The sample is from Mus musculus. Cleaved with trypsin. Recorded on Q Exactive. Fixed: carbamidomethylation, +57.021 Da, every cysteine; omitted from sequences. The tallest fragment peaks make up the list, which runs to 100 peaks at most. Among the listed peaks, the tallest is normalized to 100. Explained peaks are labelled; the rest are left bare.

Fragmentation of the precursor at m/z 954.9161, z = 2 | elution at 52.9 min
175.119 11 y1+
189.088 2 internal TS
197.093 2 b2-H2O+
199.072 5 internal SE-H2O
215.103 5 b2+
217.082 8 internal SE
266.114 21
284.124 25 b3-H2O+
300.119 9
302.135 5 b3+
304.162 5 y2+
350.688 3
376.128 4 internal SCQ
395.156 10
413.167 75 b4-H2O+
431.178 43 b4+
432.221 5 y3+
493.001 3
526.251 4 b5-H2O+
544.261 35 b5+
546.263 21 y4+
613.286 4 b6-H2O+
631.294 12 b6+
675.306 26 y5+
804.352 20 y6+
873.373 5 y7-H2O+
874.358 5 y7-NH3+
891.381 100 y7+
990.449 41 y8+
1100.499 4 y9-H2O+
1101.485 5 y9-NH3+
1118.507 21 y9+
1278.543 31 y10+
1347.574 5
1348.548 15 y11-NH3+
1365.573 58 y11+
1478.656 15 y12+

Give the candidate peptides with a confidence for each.
(ac)-ATSELSCQVSEENQER
Confidence in the match: very strong

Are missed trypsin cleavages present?
None.

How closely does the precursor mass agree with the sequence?
Calculation gives m/z 954.9156, hence an error of +0.5 ppm.

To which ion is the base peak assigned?
Ion: y7+. m/z: 891.381. Corresponds to the last 7 residues (SEENQER), charge 1+.

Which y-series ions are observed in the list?
y1, y2, y3, y4, y5, y6, y7, y8, y9, y10, y11 and y12.